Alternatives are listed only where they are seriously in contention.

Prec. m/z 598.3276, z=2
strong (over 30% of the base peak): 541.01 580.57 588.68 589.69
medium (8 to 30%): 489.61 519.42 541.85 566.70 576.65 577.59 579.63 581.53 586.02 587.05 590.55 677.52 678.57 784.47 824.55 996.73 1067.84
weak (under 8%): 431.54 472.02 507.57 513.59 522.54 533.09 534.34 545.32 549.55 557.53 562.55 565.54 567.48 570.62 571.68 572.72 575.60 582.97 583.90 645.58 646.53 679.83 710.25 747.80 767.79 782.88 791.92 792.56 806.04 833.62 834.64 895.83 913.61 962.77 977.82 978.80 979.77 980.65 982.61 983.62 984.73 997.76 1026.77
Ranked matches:
#1 KATAFPAFQSK	99%
Calculated monoisotopic mass: 1194.6397 Da | Mass error: +0.8 ppm | Measured neutral mass: 1194.641 Da
Fragment ions: precursor-H2O++ 589.69, y5+ 580.57, y6+ 677.52, y9+ 996.73, y7+ 824.55, y10+ 1067.84, y5+ isotope 581.53, b5+ 519.42, y6+ isotope 678.57, y5-H2O+ 562.55, b8+ 834.64, y9+ isotope 997.76, b9+ 962.77

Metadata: Sample: Selaginella moellendorffii. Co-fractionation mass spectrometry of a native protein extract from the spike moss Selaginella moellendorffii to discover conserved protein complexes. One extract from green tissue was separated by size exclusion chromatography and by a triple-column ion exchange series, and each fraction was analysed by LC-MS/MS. Recorded for this sample: run type: fraction series; material: green tissue; extract: native protein extract, size exclusion chromatography; fraction: SEC fraction 26. Protein cleavage by trypsin. Tandem mass spectra were obtained on Orbitrap Fusion Lumos. Fragment masses are of low resolution, good to about 0.5 m/z.